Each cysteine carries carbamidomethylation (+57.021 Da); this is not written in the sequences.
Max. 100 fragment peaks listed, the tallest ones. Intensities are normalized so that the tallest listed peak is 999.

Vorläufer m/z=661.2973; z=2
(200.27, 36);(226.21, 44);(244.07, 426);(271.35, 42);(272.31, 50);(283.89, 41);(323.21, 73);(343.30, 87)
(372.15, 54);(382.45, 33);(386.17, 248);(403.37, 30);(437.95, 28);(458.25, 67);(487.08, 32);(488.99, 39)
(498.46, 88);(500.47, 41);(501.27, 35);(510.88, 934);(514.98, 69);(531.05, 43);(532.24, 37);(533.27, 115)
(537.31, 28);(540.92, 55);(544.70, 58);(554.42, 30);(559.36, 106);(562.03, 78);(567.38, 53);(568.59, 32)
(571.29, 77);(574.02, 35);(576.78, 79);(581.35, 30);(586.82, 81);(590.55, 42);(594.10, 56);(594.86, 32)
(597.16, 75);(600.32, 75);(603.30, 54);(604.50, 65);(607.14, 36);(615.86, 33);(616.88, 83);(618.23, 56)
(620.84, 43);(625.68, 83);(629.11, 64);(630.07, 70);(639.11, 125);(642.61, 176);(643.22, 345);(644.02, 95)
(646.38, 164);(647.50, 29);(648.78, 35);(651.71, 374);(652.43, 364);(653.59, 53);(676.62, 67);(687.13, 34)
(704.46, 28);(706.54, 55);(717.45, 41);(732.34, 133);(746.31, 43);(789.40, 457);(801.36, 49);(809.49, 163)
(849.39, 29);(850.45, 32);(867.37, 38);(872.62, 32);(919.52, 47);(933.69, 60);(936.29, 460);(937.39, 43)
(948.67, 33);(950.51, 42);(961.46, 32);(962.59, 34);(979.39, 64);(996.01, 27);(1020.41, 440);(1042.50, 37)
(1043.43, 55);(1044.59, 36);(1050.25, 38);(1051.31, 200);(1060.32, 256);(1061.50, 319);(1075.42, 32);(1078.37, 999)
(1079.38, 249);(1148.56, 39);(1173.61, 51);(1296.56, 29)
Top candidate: AGAADFGNCDVPK
P(correct): 0.99
Molecular formula: C55H84N16O20S | Monoisotopic mass: 1320.5769 Da | Precursor mass error: +2.4 ppm | Share of listed intensity explained: 42% | Cleavages seen: 9 of 12 | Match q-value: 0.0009 | Protein: Uncharacterized protein (M408DRAFT_332880, A0A0C2W4E4) | Protein's organism: Serendipita vermifera | Neutral mass: 1320.580 Da | Residues the ladder does not order: G2-A4, P12-K13
Identified fragments: 226.21 y2-H2O, 244.07 y2, 343.30 y3, 386.17 b5, 458.25 y4, 533.27 b6, 600.32 y5-H2O, 616.88 y12-H2O 2+, 618.23 y5, 625.68 y12 2+, 652.43 precursor-H2O 2+, 732.34 y6, 789.40 y7, 936.29 y8, 937.39 y8 isotope, 961.46 b10-H2O, 979.39 b10, 1051.31 y9, 1060.32 b11-H2O, 1078.37 b11, 1079.38 b11 isotope

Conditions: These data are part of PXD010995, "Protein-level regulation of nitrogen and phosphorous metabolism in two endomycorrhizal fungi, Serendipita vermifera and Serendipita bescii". Organism: Serendipita vermifera MAFF 305830. Experimental condition: method: 2D LC-MS/MS, LTQ Orbitrap. Protein digestion was performed with trypsin. Fragment m/z values are accurate only to about 0.5.